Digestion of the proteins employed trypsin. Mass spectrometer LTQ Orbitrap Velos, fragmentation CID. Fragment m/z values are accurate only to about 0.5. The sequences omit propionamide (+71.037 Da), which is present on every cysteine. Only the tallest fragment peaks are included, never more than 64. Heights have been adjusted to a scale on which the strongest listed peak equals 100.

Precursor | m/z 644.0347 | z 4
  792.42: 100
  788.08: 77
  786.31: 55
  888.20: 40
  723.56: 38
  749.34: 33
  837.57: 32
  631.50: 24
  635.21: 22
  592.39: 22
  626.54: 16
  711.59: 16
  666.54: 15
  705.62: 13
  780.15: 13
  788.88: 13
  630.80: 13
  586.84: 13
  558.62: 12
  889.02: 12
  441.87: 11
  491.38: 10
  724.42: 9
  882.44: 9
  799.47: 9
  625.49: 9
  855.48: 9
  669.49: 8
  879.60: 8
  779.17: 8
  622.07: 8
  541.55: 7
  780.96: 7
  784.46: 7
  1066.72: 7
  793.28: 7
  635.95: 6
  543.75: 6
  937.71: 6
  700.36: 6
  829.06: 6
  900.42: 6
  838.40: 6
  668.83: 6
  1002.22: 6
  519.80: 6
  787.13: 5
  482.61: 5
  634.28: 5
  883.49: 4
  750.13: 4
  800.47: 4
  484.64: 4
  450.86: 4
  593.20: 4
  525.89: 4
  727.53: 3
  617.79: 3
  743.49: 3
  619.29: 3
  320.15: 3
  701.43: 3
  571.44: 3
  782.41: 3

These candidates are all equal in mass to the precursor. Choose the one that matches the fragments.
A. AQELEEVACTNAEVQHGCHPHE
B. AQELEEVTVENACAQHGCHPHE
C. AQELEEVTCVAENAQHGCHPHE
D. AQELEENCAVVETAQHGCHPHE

Best fit: B
Looking at matched b and y ions, we get 15 for A, 24 for B, 18 for C and 14 for D.

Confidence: confident, 99%
Peak annotations:
y10 2+ 630.80
y11 2+ +A 666.54
y12 2+ +N 723.56
y13 2+ +E 788.08
y14 2+ +V 837.57
y14 3+ 558.62
y15 2+ +T 888.20
y15 3+ 592.39
y16 3+ +V 625.49
y18 3+ +EE 711.59
y19 3+ +L 749.34
y20 3+ +E 792.42
b5 571.44
b6 +E 700.36
b7 +V 799.47
b8 +T 900.42
b14 2+ 780.15
b7-NH3 782.41
b8-H2O 882.44
b6 isotope 701.43
b7 isotope 800.47